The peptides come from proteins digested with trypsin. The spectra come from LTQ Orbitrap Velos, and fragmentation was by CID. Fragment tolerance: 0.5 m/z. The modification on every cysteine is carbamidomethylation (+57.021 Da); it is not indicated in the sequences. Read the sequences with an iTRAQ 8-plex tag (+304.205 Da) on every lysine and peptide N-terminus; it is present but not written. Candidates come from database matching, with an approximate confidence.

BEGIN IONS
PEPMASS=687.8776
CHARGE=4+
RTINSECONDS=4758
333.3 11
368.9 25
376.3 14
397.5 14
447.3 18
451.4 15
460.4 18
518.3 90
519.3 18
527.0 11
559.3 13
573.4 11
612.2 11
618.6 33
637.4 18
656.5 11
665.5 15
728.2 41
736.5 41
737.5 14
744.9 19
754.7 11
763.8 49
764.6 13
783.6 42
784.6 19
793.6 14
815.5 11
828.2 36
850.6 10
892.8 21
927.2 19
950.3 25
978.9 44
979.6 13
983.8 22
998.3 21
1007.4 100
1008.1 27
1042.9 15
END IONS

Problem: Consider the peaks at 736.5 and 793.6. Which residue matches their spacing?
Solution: The step is 57.1; glycine (G) has residue mass 57.0 and matches it.

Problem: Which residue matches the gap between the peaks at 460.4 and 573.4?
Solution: They sit 113.0 apart, and that matches leucine or isoleucine (L/I) (residue mass 113.1).

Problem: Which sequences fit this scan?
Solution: AAAFAGGDEEATDSVRLPLLTALR 99%

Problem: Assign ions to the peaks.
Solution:
  376.3 b1
  447.3 b2
  460.4 y4
  518.3 b3
  519.3 b3 13C
  527.0 y9^2
  573.4 y5
  665.5 b4
  728.2 y13^2
  736.5 b5
  737.5 b5 13C
  763.8 y14^2
  783.6 y7
  784.6 y7 13C
  793.6 b6
  828.2 y15^2
  850.6 b7
  892.8 y16^2
  927.2 b16^2
  950.3 y17^2
  978.9 y18^2
  983.8 b17^2
  1007.4 y19^2
  1042.9 y20^2

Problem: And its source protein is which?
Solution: Trophoblast glycoprotein-like (Tpbgl, A0ABK0LGD9, Rattus norvegicus), residues 79 to 102.